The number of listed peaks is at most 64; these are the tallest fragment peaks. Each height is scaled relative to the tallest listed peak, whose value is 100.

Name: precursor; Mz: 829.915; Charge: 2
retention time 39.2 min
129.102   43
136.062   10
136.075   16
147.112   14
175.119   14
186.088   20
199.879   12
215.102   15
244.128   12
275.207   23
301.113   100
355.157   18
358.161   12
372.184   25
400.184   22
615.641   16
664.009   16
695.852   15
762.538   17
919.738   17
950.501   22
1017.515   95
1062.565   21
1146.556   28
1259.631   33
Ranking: {"ANDVIEGNIDVEDKK": "near certain, 99%"}
PTMs: none | Molecular formula: C69H115N19O28 | Monoisotopic mass: 1657.8159 Da | Share of listed intensity explained: 67% | Bonds covered: 7 of 14 | Protein match: Odorant binding protein 14 precursor (Obp14, A0A8U0WQC3) | Species: Apis mellifera | Measured neutral mass: 1657.815 Da | Order taken from the database: A1-N2, G7-D13
Identified fragments: y1-H2O 129.10, y1 147.11, b2 186.09, internal DV 215.10, internal DK 244.13, y2 275.21, b3 301.11, a4 372.18, b4 400.18, y9 1017.52, y10 1146.56, y11 1259.63

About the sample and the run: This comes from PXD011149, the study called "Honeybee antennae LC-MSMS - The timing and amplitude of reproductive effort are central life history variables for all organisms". The sample was taken from Apis mellifera. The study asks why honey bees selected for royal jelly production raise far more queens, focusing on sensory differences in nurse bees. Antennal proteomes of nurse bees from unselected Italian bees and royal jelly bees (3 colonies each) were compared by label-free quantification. The peptides come from proteins digested with trypsin. Instrument: Q Exactive.